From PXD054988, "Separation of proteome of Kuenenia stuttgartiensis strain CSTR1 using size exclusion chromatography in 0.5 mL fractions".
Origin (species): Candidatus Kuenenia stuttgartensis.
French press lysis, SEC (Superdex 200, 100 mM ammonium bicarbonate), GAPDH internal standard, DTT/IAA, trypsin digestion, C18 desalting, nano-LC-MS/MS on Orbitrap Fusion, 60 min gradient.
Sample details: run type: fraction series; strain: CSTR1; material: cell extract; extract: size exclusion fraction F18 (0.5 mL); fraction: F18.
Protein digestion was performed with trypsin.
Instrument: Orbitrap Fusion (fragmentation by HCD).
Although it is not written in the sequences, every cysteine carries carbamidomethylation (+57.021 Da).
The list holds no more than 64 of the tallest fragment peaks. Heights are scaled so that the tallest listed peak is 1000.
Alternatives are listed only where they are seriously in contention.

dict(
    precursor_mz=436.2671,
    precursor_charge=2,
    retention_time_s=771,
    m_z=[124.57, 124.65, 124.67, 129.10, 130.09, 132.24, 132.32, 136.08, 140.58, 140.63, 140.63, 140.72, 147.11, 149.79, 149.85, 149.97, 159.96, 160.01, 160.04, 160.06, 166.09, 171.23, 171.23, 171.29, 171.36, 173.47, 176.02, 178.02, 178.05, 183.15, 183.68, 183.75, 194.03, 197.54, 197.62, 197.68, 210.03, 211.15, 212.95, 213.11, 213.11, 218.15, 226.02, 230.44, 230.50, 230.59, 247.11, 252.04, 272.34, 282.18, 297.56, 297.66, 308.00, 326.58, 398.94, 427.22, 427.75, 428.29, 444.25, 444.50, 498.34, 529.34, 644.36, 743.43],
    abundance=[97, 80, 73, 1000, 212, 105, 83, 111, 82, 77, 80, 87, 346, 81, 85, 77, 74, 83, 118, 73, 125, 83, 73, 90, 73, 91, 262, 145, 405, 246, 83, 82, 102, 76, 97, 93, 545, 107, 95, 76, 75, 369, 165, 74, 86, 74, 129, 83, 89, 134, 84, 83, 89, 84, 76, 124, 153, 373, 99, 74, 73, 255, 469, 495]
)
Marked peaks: 129.10 (y1-H2O), 130.09 (y1-NH3), 147.11 (y1), 211.15 (b2-NH3), 218.15 (y2), 282.18 (PIA internal), 427.22 (b4-NH3), 427.75 (p-NH3(2+)), 428.29 (y4), 444.25 (b4), 529.34 (y5), 644.36 (y6), 743.43 (y7)
Potential peptides:
1) KVDTPIAK [high]
Elemental formula: C39H70N10O12 | Explained intensity: 42% | Backbone bonds with an ion: 6 of 7 | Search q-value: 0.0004 | Source protein: Transcription antitermination protein NusB (nusB, Q1PUX1) | Order taken from the database: P5-I6